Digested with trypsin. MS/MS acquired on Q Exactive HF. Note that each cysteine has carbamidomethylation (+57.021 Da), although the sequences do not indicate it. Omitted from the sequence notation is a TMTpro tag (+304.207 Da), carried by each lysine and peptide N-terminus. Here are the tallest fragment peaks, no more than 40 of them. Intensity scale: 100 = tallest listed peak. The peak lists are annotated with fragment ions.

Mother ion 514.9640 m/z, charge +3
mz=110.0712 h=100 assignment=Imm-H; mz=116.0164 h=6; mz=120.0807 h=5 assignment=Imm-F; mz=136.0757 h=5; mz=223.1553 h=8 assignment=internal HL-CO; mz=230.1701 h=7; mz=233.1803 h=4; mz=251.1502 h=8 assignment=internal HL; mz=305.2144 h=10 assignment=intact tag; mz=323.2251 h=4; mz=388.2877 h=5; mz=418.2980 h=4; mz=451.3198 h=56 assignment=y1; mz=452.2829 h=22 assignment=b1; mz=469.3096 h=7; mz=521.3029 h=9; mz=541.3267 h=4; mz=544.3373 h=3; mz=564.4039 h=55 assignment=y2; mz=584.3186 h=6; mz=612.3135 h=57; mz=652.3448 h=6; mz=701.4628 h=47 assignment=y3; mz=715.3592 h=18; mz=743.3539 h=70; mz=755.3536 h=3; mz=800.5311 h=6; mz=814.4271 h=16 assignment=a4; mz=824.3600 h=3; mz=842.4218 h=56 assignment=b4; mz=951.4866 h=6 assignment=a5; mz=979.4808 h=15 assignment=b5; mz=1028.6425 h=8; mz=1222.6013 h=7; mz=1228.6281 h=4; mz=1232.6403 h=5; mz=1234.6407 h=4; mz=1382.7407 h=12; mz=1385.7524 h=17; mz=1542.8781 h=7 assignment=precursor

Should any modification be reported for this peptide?
The answer is no.

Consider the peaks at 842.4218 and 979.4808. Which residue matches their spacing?
The distance between the peaks is 137.0590, which fits the residue mass of histidine (H), 137.0589.

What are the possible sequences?
1. FVMCHLK (confidence 95%)

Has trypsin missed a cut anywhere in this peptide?
No.

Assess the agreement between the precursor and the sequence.
Against the calculated m/z of 514.9642, the error is -0.4 ppm.